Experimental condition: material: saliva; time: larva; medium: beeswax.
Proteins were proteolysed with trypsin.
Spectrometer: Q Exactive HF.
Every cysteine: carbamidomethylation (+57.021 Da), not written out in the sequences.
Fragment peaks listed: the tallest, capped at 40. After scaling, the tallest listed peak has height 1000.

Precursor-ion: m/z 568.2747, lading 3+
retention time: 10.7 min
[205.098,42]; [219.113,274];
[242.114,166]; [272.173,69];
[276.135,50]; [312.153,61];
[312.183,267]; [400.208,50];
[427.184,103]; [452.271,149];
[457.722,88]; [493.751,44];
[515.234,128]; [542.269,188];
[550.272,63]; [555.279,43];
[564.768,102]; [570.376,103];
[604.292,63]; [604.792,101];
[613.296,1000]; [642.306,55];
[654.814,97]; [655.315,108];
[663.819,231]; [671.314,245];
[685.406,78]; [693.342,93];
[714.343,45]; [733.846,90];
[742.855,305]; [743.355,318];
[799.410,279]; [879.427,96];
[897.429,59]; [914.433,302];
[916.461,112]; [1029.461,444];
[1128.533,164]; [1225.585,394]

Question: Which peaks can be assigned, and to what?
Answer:
* 542.269 = y4
* 671.314 = y5
* 799.410 = y6
* 400.208 = y6 2+
* 914.433 = y7
* 457.722 = y7 2+
* 1029.461 = y8
* 515.234 = y8 2+
* 1128.533 = y9
* 564.768 = y9 2+
* 1225.585 = y10
* 613.296 = y10 2+
* 663.819 = y11 2+
* 714.343 = y12 2+
* 742.855 = y13 2+
* 219.113 = b2
* 276.135 = b3
* 604.292 = y10-H2O 2+
* 654.814 = y11-H2O 2+
* 733.846 = y13-H2O 2+
* 205.098 = internal FG
* 427.184 = internal PVDD
* 555.279 = internal PVDDK
* 655.315 = y11-H2O 2+ 13C
* 743.355 = y13 2+ 13C

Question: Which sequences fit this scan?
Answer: AFGTTPVDDKETEHR
Confidence: 99%

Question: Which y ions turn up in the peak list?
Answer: y4, y5, y6, y7, y8, y9, y10, y11, y12 and y13.

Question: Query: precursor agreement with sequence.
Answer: Calc. m/z 568.2726, error +3.8 ppm.